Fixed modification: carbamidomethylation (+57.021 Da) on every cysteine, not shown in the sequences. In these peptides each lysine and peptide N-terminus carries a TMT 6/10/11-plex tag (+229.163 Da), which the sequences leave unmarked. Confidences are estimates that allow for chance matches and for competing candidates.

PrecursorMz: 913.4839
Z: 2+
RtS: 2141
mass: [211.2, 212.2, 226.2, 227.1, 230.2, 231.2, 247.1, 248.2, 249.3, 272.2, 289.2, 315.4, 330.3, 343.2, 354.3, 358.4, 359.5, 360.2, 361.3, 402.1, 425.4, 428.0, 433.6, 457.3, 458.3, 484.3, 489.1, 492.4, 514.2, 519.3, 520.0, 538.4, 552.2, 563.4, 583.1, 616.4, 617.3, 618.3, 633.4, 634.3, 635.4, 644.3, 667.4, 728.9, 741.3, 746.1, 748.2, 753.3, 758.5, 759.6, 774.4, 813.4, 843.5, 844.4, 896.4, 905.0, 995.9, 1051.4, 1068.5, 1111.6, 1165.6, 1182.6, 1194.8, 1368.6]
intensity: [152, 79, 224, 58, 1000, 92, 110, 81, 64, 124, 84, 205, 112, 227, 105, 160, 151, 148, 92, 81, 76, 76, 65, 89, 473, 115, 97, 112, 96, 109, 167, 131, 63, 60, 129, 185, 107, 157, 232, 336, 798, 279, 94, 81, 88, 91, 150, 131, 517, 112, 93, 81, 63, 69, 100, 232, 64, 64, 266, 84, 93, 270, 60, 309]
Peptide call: LDGENPQQALEINR
Chance of being right: 99%
Formula: C74[13C]4H129N22[15N]O27
Calculated mass: 1824.9533 Da
Bonds covered: 7 of 13
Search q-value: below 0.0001
Order not shown by the fragments: G3-N5, P6-Q7, A9-E11, N13-R14
Peaks accounted for:
289.2,y2+ +NR
402.1,y3+ +I
843.5,y7+
1068.5,y9+ +PQ
1368.6,y12+ +GEN
343.2,b1+ +L
458.3,b2+ +D
758.5,b5+ +GEN
1111.6,b8+ +PQQ
514.2,y4-NH3+
1051.4,y9-NH3+
741.3,b5-NH3+
315.4,a1+
616.4,a4+
644.3,y5+ or b4+
1165.6,b9-NH3+ or y10-NH3+
1182.6,y10+ or b9+
759.6,b5+ iso1

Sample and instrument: The origin of the sample is Mus musculus. Protease for the digest: trypsin. The instrument in this experiment was Orbitrap Eclipse. Fragment m/z values are accurate only to about 0.5.